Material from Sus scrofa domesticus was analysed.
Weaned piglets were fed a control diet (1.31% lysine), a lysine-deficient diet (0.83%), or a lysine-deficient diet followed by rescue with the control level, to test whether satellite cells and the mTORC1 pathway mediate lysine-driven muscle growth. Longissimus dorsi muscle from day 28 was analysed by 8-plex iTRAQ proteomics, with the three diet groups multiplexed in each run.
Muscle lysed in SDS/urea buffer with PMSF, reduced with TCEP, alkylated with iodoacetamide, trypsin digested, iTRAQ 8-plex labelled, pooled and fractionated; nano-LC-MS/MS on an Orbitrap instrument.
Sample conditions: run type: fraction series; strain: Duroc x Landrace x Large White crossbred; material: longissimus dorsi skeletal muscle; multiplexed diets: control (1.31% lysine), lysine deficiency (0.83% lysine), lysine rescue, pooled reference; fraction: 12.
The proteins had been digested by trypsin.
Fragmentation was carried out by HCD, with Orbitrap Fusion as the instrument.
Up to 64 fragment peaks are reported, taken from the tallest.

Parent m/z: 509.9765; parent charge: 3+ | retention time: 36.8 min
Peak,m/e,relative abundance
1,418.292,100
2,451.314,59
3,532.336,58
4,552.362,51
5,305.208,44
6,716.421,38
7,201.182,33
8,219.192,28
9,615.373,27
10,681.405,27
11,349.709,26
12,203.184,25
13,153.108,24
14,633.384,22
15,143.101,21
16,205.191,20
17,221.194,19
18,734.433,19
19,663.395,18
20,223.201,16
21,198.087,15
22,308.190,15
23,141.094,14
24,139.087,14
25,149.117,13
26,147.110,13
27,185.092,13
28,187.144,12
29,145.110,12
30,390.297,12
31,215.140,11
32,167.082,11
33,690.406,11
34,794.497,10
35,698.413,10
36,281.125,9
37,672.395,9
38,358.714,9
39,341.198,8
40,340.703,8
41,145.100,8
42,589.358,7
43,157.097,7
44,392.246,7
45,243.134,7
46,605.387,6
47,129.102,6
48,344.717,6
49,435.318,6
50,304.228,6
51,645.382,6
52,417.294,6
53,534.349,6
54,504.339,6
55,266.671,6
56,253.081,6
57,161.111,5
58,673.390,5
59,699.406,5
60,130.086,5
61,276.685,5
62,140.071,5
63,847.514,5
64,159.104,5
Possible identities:
#1 [iTRAQ8plex]-INTTLETK[iTRAQ8plex] | 0.99
Calculated monoisotopic mass: 1526.9129 Da
Share of listed intensity explained: 49%
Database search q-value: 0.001
Measured neutral mass: 1526.908 Da
Order taken from the database: none
Peak labels: 451.31 y1, 552.36 y2, 276.69 y2²⁺, 681.41 y3, 418.29 b1, 532.34 b2, 633.38 b3, 734.43 b4, 847.51 b5, 534.35 y2-H2O, 663.40 y3-H2O, 615.37 b3-H2O, 716.42 b4-H2O, 390.30 a1, 504.34 a2, 605.39 a3, 243.13 int LE, 305.21 tag ion